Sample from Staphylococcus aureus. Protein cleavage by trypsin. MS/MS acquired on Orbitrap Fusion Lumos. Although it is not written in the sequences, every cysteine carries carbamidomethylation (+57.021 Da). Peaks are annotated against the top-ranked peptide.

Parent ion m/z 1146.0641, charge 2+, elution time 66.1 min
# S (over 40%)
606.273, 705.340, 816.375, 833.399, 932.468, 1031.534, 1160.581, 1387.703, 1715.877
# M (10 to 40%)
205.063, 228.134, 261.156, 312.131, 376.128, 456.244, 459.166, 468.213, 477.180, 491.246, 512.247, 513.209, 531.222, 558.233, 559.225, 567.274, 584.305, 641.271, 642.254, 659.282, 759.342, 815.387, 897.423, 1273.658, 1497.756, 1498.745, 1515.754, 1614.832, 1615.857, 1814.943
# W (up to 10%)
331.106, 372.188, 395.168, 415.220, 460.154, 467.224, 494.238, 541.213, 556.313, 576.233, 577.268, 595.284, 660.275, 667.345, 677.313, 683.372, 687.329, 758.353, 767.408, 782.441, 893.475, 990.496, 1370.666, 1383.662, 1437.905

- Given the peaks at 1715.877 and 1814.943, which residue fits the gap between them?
  Gap of 99.066 observed, consistent with residue mass 99.068 for valine (V).

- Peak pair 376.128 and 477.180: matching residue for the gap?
  They sit 101.052 apart, and that matches threonine (T) (residue mass 101.048).

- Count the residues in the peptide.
  Residues: 21.

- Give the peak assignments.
  261.156 y2+ | 491.246 y4+ | 606.273 y5+ | 705.340 y6+ | 833.399 y7+ | 932.468 y8+ | 1031.534 y9+ | 1160.581 y10+ | 1273.658 y11+ | 1387.703 y12+ | 1515.754 y13+ | 1614.832 y14+ | 1715.877 y15+ | 1814.943 y16+ | 205.063 b2+ | 376.128 b4+ | 477.180 b5+ | 372.188 y3-H2O+ | 687.329 y6-H2O+ | 815.387 y7-H2O+ | 816.375 y7-NH3+ | 1370.666 y12-NH3+ | 1497.756 y13-H2O+ | 1498.745 y13-NH3+ | 312.131 b4-CH4SO+ | 459.166 b5-H2O+ | 460.154 b5-NH3+ | 512.247 b6-CH4SO+ | 558.233 b6-H2O+ | 659.282 b7-H2O+ | 758.353 b8-H2O+ | 228.134 int. VQ | 456.244 int. NLEV

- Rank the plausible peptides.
  M(ox)GGNTVTVQNLEVVQVDTENK, secure

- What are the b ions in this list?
  b2, b4 and b5.

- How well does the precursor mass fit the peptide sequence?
  Taking 1146.0628 as the calculated m/z, the error equals +1.1 ppm.